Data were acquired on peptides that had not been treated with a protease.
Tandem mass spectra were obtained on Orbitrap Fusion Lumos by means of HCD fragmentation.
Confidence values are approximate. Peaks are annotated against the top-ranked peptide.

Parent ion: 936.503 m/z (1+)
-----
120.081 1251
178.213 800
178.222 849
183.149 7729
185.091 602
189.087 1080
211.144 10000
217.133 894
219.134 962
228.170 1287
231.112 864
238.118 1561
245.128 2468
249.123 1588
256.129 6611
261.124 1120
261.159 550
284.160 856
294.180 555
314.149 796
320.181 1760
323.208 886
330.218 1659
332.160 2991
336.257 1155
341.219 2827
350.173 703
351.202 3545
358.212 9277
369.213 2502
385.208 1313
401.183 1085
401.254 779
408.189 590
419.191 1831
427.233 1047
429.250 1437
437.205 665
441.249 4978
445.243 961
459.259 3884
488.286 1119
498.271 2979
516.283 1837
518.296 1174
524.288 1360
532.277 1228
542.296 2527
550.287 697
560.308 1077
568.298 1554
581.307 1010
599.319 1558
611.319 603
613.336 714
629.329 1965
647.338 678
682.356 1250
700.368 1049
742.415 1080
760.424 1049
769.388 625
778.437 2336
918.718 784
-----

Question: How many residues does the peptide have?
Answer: The peptide has 9 residues.

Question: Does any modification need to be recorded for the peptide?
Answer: The answer is no.

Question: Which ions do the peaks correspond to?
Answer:
120.081 → immonium F
219.134 → y2
256.129 → b3
320.181 → y3
332.160 → int(FTT-H2O)
341.219 → a4
350.173 → int(FTT)
351.202 → b4-H2O
358.212 → int(PIF)
369.213 → b4
429.250 → int(APIF)
437.205 → int(FTTS)
459.259 → int(PIFT)
488.286 → a5
498.271 → b5-H2O
516.283 → b5
550.287 → y5-H2O
560.308 → int(PIFTT)
568.298 → y5
599.319 → b6-H2O
647.338 → int(PIFTTS)
700.368 → b7-H2O
760.424 → y7-H2O
778.437 → y7

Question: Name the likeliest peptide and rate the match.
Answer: SAPIFTTSL (high)

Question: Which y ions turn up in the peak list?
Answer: y2, y3, y5 and y7.